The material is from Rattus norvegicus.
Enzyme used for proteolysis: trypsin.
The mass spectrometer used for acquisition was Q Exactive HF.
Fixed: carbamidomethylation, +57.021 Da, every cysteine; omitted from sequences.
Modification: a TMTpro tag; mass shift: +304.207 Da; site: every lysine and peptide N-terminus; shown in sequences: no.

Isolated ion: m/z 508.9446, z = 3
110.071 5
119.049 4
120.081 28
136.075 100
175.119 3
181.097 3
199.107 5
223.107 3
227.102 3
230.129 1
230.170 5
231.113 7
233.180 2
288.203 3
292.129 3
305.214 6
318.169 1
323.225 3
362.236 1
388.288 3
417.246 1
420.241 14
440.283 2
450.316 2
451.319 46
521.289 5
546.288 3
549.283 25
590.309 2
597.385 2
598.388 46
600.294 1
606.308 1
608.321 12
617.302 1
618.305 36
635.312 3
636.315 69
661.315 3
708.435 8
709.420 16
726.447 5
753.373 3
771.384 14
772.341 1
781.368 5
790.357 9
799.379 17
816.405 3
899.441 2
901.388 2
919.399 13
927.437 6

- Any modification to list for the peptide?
  No.

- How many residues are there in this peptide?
  It contains 7 residues.

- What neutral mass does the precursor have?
  1523.812 Da, where the mass equals 3 times (m/z − 1.00728).

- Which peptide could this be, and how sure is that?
  1. DESYQFK - confident

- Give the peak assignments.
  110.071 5 n/a
119.049 4 n/a
120.081 28 immonium F
136.075 100 immonium Y
175.119 3 n/a
181.097 3 n/a
199.107 5 n/a
223.107 3 n/a
227.102 3 n/a
230.129 1 n/a
230.170 5 n/a
231.113 7 n/a
233.180 2 n/a
288.203 3 n/a
292.129 3 internal YQ
305.214 6 whole tag
318.169 1 n/a
323.225 3 n/a
362.236 1 n/a
388.288 3 n/a
417.246 1 n/a
420.241 14 b1
440.283 2 n/a
450.316 2 n/a
451.319 46 y1
521.289 5 a2
546.288 3 n/a
549.283 25 b2
590.309 2 n/a
597.385 2 n/a
598.388 46 y2
600.294 1 n/a
606.308 1 n/a
608.321 12 a3
617.302 1 n/a
618.305 36 b3-H2O
635.312 3 n/a
636.315 69 b3
661.315 3 n/a
708.435 8 y3-H2O
709.420 16 y3-NH3
726.447 5 y3
753.373 3 n/a
771.384 14 a4
772.341 1 n/a
781.368 5 b4-H2O
790.357 9 n/a
799.379 17 b4
816.405 3 n/a
899.441 2 a5
901.388 2 n/a
919.399 13 n/a
927.437 6 b5

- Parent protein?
  Protein rogdi homolog (Rogdi, Q4V7D2), residues 131 to 137; it is shared, with other genes numbering 1.

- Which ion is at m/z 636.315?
  The peak at m/z 636.315 is the ion b3, which here means the first 3 residues (DES), charge 1+.

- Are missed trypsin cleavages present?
  Zero.